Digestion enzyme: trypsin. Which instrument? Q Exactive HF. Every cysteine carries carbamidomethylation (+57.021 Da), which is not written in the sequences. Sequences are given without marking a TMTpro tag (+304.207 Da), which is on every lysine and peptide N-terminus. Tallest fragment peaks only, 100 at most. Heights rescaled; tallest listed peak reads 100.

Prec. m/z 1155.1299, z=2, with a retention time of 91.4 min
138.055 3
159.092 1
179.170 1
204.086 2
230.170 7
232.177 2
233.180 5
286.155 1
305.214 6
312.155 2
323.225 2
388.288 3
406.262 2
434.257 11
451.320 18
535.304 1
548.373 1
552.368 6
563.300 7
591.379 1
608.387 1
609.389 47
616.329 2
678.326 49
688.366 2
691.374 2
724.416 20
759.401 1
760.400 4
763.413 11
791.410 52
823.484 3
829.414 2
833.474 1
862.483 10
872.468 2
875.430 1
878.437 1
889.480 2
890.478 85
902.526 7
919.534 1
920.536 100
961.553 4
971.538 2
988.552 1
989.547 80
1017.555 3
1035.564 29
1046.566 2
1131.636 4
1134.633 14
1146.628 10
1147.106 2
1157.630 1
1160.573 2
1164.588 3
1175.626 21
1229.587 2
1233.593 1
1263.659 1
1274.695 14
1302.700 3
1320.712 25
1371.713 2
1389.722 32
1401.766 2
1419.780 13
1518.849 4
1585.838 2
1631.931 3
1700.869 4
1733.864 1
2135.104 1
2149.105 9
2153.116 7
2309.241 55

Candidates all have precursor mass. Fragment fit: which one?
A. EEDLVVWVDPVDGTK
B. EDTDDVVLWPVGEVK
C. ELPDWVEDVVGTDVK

A
Ion matches (b and y): 23 for A, 2 for B and 3 for C.

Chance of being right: 99%
Annotated peaks:
159.09 immonium W
286.16 int(VW)
305.21 whole tag
312.16 int(VDP)
406.26 a(1)
434.26 b(1)
451.32 y(1)
535.30 a(2)
552.37 y(2)
563.30 b(2)
591.38 y(3)-H2O
609.39 y(3)
678.33 b(3)
724.42 y(4)
763.41 a(4)
791.41 b(4)
823.48 y(5)
862.48 a(5)
872.47 b(5)-H2O
890.48 b(5)
902.53 y(6)-H2O
920.54 y(6)
961.55 a(6)
971.54 b(6)-H2O
989.55 b(6)
1017.56 y(7)-H2O
1035.56 y(7)
1134.63 y(8)
1175.63 b(7)
1274.70 b(8)
1302.70 y(9)-H2O
1320.71 y(9)
1371.71 b(9)-H2O
1389.72 b(9)
1401.77 y(10)-H2O
1419.78 y(10)
1518.85 y(11)
1585.84 b(11)
1631.93 y(12)
1700.87 b(12)
2309.24 parent